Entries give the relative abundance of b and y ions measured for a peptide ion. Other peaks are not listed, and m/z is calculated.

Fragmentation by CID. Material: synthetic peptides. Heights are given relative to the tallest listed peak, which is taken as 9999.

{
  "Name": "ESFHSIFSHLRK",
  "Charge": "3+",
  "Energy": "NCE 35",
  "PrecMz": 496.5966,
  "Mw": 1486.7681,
  "ions": [[147.1128, 75, "y1"], [208.6526, 5, "y3++"], [217.0819, 288, "b2"], [251.1082, 188, "b4++"], [277.1821, 649, "y4++"], [303.2139, 1210, "y2"], [320.6981, 1001, "y5++"], [351.1663, 52, "b6++"], [364.1503, 77, "b3"], [394.2323, 1979, "y6++"], [416.2980, 1561, "y3"], [424.7005, 2418, "b7++"], [450.7743, 940, "y7++"], [468.2165, 545, "b8++"], [494.2903, 1005, "y8++"], [501.2092, 43, "b4"], [536.7460, 312, "b9++"], [553.3569, 1164, "y4"], [562.8198, 3733, "y9++"], [588.2413, 101, "b5"], [593.2880, 232, "b10++"], [636.3540, 4035, "y10++"], [640.3889, 845, "y5"], [671.3386, 9999, "b11++"], [701.3253, 236, "b6"], [787.4573, 586, "y6"], [848.3937, 235, "b7"], [900.5414, 208, "y7"], [935.4258, 54, "b8"], [987.5734, 54, "y8"]]
}

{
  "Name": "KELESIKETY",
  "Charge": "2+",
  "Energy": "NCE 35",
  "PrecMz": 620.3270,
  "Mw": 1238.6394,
  "ions": [[182.0812, 1086, "y1"], [258.1448, 1770, "b2"], [283.1288, 3672, "y2"], [294.1554, 155, "b5++"], [327.1789, 59, "y5++"], [370.6949, 83, "y6++"], [371.2289, 1548, "b3"], [412.1714, 516, "y3"], [414.7449, 106, "b7++"], [435.2162, 50, "y7++"], [479.2662, 1817, "b8++"], [491.7582, 68, "y8++"], [500.2715, 2566, "b4"], [529.7900, 9999, "b9++"], [540.2664, 5082, "y4"], [556.2795, 70, "y9++"], [587.3035, 1315, "b5"], [653.3505, 1463, "y5"], [700.3876, 8261, "b6"], [740.3825, 4455, "y6"], [828.4825, 5034, "b7"], [869.4251, 2575, "y7"], [957.5251, 3818, "b8"], [982.5092, 5693, "y8"], [1058.5729, 848, "b9"], [1111.5518, 5410, "y9"]]
}

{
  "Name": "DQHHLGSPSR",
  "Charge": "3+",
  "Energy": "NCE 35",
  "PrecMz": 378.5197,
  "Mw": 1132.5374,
  "ions": [[175.1190, 698, "y1"], [180.1055, 516, "y3++"], [191.0795, 9, "b3++"], [223.6215, 341, "y4++"], [244.0928, 856, "b2"], [252.1323, 162, "y5++"], [259.6089, 465, "b4++"], [262.1510, 335, "y2"], [308.6743, 815, "y6++"], [316.1510, 2175, "b5++"], [344.6617, 2081, "b6++"], [359.2037, 3191, "y3"], [381.1517, 68, "b3"], [388.1777, 984, "b7++"], [436.7041, 1462, "b8++"], [445.7332, 9999, "y8++"], [446.2358, 9999, "y4"], [480.2201, 840, "b9++"], [503.2572, 4472, "y5"], [509.7625, 373, "y9++"], [518.2106, 2680, "b4"], [616.3413, 986, "y6"], [631.2947, 56, "b5"], [688.3162, 48, "b6"], [753.4002, 37, "y7"], [775.3482, 41, "b7"]]
}

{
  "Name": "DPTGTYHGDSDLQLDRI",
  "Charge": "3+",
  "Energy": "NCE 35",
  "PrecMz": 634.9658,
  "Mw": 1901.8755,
  "ions": [[213.0870, 476, "b2"], [258.6606, 54, "y4++"], [288.2030, 956, "y2"], [314.1347, 1944, "b3"], [322.6899, 642, "y5++"], [371.1561, 217, "b4"], [379.2320, 709, "y6++"], [386.6667, 215, "b7++"], [403.2299, 3498, "y3"], [415.1774, 270, "b8++"], [436.7455, 164, "y7++"], [472.2038, 832, "b5"], [472.6909, 832, "b9++"], [480.2614, 135, "y8++"], [516.2068, 9999, "b10++"], [516.3140, 9999, "y4"], [537.7749, 165, "y9++"], [566.2856, 544, "y10++"], [573.7203, 2761, "b11++"], [630.2624, 62, "b12++"], [635.2672, 42, "b6"], [644.3726, 6069, "y5"], [694.2917, 5224, "b13++"], [716.3468, 1295, "y12++"], [750.8337, 1371, "b14++"], [757.4567, 1909, "y6"], [766.8706, 1232, "y13++"], [772.3260, 461, "b7"], [795.3813, 5585, "y14++"], [808.3472, 518, "b15++"], [829.3475, 399, "b8"], [845.9052, 7597, "y15++"], [872.4836, 467, "y7"], [886.3977, 2276, "b16++"], [894.4316, 345, "y16++"], [944.3745, 325, "b9"], [959.5156, 701, "y8"], [1031.4065, 439, "b10"], [1074.5426, 468, "y9"], [1131.5641, 622, "y10"], [1146.4335, 999, "b11"], [1259.5175, 649, "b12"], [1268.6229, 31, "y11"], [1387.5760, 101, "b13"]]
}

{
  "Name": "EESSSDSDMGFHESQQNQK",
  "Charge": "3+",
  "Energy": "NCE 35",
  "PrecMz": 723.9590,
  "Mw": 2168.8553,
  "ions": [[259.0925, 287, "b2"], [259.1401, 287, "y4++"], [275.1714, 91, "y2"], [323.1694, 54, "y5++"], [346.1245, 113, "b3"], [389.2143, 168, "y3"], [431.2067, 71, "y7++"], [433.1565, 13, "b4"], [499.7361, 965, "y8++"], [517.2729, 197, "y4"], [520.1885, 127, "b5"], [573.2703, 725, "y9++"], [601.7811, 4255, "y10++"], [635.2155, 466, "b6"], [645.3315, 255, "y5"], [655.2355, 65, "b12++"], [667.3013, 2368, "y11++"], [732.3635, 252, "y6"], [763.2728, 97, "b14++"], [768.3308, 5165, "y13++"], [825.8443, 5507, "y14++"], [827.3021, 219, "b15++"], [837.2745, 49, "b8"], [861.4061, 573, "y7"], [869.3603, 9999, "y15++"], [891.3314, 40, "b16++"], [912.8763, 1988, "y16++"], [948.3528, 7, "b17++"], [956.3923, 5156, "y17++"], [968.3149, 74, "b9"], [998.4650, 165, "y8"], [1012.3821, 55, "b18++"], [1020.9136, 49, "y18++"], [1145.5334, 23, "y9"], [1172.4048, 136, "b11"], [1202.5549, 92, "y10"], [1309.4637, 6, "b12"]]
}

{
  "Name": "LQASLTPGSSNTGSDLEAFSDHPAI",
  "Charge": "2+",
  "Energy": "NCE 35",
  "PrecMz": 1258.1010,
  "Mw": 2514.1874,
  "ions": [[400.2191, 30, "b4"], [437.2507, 94, "y4"], [513.3031, 142, "b5"], [552.2776, 126, "y5"], [614.3508, 646, "b6"], [639.3097, 698, "y6"], [651.3041, 4, "y12++"], [711.4036, 37, "b7"], [730.3386, 3, "y14++"], [768.4250, 98, "b8"], [786.3781, 673, "y7"], [787.3601, 219, "y15++"], [855.4570, 153, "b9"], [857.4152, 1200, "y8"], [874.3921, 10, "y17++"], [902.9028, 48, "y18++"], [942.4891, 613, "b10"], [951.4292, 3340, "y19++"], [986.4578, 647, "y9"], [1001.9531, 2040, "y20++"], [1056.5320, 135, "b11"], [1058.4951, 301, "y21++"], [1099.5419, 1166, "y10"], [1102.0111, 628, "y22++"], [1157.0352, 10, "b23++"], [1157.5797, 296, "b12"], [1192.5537, 480, "b24++"], [1214.5688, 518, "y11"], [1214.6012, 518, "b13"], [1301.6008, 452, "y12"], [1301.6332, 452, "b14"], [1358.6223, 1028, "y13"], [1416.6602, 327, "b15"], [1459.6699, 752, "y14"], [1529.7441, 231, "b16"], [1573.7129, 605, "y15"], [1658.7867, 460, "b17"], [1660.7449, 870, "y16"], [1729.8239, 326, "b18"], [1747.7770, 344, "y17"], [1804.7985, 543, "y18"], [1876.8923, 358, "b19"], [1901.8512, 9999, "y19"], [1963.9243, 62, "b20"]]
}

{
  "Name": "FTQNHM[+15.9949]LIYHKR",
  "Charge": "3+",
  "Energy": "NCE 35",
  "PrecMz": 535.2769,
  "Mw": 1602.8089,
  "ions": [[175.1190, 1765, "y1"], [249.1234, 2251, "b2"], [302.1717, 1705, "y4++"], [303.2139, 997, "y2"], [358.7137, 2075, "y5++"], [377.1819, 236, "b3"], [388.1632, 417, "b6++"], [415.2558, 888, "y6++"], [440.2728, 3039, "y3"], [444.7053, 1169, "b7++"], [488.7735, 3169, "y7++"], [491.2249, 989, "b4"], [501.2473, 1122, "b8++"], [557.3029, 4204, "y8++"], [582.7789, 1882, "b9++"], [603.3362, 8920, "y4"], [614.3244, 7944, "y9++"], [628.2838, 729, "b5"], [651.3084, 947, "b10++"], [678.3537, 9999, "y10++"], [715.3559, 4301, "b11++"], [716.4202, 2715, "y5"], [728.8775, 5307, "y11++"], [775.3192, 207, "b6"], [829.5043, 1048, "y6"], [888.4033, 1211, "b7"], [976.5397, 99, "y7"], [1001.4873, 576, "b8"], [1113.5986, 20, "y8"], [1164.5507, 355, "b9"], [1301.6095, 26, "b10"]]
}